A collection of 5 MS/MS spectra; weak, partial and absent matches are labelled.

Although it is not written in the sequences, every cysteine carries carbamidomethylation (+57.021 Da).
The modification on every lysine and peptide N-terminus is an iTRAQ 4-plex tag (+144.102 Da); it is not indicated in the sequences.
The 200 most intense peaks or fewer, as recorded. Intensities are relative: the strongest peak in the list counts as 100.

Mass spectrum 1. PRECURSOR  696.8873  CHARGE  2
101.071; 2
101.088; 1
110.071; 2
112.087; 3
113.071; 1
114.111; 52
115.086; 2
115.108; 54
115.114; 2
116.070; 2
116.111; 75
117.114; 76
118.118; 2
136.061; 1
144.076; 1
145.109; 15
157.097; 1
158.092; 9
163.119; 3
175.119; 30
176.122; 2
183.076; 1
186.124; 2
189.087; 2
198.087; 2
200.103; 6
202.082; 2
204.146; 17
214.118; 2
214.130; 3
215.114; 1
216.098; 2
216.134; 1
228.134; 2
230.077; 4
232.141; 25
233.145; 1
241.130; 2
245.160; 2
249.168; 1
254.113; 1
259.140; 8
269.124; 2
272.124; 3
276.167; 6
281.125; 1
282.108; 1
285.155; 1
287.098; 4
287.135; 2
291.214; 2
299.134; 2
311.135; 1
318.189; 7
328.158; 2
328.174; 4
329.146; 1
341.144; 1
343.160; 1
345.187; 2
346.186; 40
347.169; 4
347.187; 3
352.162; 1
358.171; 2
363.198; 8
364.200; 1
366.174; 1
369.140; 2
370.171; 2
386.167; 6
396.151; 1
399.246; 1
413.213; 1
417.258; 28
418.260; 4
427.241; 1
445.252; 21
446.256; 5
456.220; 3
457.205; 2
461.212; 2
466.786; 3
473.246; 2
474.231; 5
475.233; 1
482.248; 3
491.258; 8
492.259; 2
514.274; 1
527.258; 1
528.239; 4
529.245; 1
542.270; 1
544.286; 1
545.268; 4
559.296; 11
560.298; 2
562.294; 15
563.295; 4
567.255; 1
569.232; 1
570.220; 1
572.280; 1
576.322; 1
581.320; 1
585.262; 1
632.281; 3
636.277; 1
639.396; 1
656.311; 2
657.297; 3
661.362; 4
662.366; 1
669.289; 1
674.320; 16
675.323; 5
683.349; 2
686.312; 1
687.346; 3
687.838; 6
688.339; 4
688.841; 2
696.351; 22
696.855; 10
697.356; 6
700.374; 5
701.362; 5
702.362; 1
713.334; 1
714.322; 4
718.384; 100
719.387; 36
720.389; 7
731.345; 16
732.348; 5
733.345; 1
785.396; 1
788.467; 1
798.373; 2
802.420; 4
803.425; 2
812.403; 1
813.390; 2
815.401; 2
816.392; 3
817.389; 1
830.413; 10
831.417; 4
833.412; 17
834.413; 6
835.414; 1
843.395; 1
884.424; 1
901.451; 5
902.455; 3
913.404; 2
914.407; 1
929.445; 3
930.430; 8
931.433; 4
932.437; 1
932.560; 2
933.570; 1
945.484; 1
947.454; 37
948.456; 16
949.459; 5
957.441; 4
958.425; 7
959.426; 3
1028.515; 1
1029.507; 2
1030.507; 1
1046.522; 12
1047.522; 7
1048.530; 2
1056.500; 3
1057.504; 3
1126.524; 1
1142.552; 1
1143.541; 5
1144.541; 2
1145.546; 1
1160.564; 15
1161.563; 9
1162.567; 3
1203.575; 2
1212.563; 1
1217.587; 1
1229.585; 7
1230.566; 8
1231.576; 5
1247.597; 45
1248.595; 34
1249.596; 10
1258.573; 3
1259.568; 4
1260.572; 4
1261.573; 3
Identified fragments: no ion series assigned
Sequences that fit: none found

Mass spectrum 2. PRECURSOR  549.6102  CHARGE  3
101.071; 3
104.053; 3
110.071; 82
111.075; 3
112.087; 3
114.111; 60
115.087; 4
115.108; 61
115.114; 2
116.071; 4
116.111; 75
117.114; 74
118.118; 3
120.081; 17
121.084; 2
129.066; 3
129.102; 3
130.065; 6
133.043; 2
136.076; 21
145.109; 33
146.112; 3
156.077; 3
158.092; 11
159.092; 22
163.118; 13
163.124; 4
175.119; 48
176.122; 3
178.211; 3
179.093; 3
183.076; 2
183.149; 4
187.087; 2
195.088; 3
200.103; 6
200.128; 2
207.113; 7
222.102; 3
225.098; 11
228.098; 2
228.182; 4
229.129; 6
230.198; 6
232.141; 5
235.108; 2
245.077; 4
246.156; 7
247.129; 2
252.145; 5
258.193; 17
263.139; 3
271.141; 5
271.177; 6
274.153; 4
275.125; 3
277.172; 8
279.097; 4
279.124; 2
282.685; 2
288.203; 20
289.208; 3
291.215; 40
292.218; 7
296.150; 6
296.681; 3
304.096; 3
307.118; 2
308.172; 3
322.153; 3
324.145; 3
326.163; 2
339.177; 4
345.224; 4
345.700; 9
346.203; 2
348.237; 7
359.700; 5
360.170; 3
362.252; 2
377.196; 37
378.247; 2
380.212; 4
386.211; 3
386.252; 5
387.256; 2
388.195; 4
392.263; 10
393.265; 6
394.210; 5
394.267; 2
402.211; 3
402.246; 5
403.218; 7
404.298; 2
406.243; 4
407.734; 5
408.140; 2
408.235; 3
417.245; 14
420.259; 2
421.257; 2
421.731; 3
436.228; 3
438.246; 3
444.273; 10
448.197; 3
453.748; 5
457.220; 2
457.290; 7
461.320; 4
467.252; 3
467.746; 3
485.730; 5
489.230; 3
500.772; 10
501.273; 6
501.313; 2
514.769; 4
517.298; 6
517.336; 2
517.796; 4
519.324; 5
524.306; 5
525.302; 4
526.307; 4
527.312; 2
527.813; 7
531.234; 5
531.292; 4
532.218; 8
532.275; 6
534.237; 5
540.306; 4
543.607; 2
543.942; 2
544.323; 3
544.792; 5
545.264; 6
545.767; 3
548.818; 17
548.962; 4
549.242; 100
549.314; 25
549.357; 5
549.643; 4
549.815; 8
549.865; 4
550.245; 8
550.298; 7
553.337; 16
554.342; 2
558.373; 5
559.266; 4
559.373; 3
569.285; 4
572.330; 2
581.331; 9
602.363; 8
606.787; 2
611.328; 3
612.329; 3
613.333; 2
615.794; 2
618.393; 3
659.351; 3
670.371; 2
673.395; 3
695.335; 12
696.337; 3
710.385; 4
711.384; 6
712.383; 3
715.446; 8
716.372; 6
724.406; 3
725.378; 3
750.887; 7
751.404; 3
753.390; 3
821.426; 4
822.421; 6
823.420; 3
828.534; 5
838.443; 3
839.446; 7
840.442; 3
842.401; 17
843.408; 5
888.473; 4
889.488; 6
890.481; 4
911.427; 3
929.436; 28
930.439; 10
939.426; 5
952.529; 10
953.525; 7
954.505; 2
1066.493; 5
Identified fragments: no ion series assigned
Sequences that fit: no peptide assigned

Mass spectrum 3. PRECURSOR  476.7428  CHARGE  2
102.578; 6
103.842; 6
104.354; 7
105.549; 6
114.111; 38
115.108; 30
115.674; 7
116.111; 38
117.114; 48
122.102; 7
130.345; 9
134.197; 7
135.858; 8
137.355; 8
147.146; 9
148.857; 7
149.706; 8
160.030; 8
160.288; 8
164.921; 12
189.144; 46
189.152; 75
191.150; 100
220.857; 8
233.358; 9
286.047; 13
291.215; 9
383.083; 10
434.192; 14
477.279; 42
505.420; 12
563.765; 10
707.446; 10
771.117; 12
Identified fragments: no ion series assigned
Sequences that fit: none found

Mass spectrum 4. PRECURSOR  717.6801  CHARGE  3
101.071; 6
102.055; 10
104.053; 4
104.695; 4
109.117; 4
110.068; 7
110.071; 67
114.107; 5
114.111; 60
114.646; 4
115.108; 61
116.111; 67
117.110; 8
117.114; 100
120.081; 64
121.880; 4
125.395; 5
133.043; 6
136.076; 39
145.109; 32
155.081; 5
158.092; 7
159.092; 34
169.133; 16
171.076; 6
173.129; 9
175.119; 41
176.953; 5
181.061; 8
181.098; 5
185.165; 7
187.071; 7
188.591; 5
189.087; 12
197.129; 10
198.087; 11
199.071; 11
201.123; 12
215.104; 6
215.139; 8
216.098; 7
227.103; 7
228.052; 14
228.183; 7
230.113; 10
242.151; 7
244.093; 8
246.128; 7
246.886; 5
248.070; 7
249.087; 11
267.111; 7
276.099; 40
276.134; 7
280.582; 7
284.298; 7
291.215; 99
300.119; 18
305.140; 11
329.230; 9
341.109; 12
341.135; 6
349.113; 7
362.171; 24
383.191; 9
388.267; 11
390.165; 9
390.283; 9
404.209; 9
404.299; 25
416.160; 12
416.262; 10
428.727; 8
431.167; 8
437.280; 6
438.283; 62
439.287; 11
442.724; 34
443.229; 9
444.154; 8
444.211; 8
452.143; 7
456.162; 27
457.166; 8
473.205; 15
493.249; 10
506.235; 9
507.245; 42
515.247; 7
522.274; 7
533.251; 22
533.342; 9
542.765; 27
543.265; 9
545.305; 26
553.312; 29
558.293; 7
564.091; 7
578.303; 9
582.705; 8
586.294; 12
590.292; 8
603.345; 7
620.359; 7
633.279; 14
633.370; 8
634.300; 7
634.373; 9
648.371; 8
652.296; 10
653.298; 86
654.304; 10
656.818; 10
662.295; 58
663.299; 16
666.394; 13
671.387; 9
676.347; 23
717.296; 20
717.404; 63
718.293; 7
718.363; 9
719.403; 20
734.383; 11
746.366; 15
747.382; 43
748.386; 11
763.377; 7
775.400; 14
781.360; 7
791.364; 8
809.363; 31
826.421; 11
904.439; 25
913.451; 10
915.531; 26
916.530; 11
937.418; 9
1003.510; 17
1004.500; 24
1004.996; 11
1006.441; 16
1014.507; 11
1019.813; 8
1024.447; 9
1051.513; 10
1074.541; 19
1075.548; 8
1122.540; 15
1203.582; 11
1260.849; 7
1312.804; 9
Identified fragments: imm. Q (101.071) | imm. E (102.055) | reporter (114.107) | reporter (114.111) | reporter (115.108) | reporter (116.111) | reporter (117.110) | reporter (117.114) | imm. F (120.081) | imm. C(cam) (133.043) | tag ion (145.109) | y1 (291.215) | b1 (305.140) | b2 (404.209) | y2 (438.283) | y2 13C (439.287) | b3-H2O (515.247) | b3 (533.251) | y3 (553.312) | a4 (634.300) | b4 (662.295) | b4 13C (663.299) | y4 (666.394) | b5 (809.363) | y5 (826.421) | y6 (913.451) | b6 (937.418) | b7-H2O (1006.441) | y7 (1014.507) | b7 (1024.447)
Sequences that fit:
1. CVEEFQSLTSCLDFK (99%)

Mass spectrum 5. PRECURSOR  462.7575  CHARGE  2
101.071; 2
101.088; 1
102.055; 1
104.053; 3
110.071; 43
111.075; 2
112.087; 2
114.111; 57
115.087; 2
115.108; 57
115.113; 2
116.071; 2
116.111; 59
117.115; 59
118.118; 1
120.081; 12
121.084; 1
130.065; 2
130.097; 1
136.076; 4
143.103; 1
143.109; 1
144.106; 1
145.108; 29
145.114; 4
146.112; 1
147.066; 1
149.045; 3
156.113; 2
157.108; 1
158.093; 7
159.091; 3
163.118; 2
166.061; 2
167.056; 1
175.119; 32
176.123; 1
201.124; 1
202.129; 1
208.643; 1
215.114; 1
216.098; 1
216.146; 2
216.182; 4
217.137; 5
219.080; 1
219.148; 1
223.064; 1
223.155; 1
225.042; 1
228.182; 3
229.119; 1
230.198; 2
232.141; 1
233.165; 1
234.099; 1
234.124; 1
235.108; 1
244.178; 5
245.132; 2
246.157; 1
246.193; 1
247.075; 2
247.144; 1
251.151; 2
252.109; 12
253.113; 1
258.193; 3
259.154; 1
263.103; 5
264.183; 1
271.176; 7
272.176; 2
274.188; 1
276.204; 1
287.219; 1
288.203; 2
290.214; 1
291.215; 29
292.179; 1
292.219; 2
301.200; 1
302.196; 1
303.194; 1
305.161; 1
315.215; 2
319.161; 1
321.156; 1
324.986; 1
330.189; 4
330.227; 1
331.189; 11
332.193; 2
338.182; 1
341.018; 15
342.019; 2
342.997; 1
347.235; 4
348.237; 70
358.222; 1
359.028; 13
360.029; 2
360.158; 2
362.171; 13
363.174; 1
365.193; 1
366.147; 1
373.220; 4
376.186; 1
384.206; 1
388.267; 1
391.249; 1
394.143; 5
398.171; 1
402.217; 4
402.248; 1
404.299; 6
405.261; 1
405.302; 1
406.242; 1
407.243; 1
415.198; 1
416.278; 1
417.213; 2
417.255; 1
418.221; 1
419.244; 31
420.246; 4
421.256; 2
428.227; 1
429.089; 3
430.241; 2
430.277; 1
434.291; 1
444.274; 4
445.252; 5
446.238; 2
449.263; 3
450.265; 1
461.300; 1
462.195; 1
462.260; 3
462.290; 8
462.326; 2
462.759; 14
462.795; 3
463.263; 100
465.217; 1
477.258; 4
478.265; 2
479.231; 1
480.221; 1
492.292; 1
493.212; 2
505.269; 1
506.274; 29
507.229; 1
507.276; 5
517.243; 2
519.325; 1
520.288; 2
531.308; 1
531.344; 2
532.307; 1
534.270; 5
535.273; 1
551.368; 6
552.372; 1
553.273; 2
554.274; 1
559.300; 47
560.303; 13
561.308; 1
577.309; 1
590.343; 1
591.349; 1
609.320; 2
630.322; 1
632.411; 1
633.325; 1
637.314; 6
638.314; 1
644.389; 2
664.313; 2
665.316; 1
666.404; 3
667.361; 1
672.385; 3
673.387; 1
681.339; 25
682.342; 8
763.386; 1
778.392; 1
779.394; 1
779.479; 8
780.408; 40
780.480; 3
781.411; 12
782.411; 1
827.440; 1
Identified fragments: no ion series assigned
Sequences that fit: none found

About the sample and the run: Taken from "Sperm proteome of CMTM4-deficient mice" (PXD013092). Organism of origin: Mus musculus. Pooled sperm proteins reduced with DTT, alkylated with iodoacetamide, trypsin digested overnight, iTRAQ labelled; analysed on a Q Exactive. Sample conditions: material: sperm; itraq mix: Cmtm4 knockout and wild type. Proteins were subjected to digestion with trypsin. The instrument was Q Exactive.